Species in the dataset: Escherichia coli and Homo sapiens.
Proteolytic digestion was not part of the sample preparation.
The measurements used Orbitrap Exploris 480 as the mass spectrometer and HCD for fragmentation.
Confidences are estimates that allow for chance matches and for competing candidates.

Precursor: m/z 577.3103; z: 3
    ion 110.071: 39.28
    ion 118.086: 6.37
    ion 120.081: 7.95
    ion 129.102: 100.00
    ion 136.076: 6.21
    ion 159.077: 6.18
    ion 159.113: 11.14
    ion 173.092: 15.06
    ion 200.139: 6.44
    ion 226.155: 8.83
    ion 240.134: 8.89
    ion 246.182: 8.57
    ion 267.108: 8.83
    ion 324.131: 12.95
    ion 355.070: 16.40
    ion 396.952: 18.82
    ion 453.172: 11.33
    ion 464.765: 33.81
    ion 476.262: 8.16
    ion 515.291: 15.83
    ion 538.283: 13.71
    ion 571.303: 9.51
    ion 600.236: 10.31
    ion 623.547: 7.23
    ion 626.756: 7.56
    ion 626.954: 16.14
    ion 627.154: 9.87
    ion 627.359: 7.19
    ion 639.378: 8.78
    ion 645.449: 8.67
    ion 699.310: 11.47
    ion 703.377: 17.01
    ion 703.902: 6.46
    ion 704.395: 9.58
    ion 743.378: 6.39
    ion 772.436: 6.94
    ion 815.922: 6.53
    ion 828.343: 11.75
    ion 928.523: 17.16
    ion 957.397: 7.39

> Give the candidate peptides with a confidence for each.
- GEHEFVEEKTKVAKV (0.99)

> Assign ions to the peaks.
110.071 imm. H, 118.086 y1, 120.081 imm. F, 159.077 a2, 159.113 y3(2+), 246.182 y2, 324.131 b3, 453.172 b4, 515.291 y13(3+), 571.303 p-H2O(3+), 600.236 b5, 639.378 y11(2+), 699.310 b6, 703.902 y12(2+), 772.436 y13(2+), 828.343 b7, 957.397 b8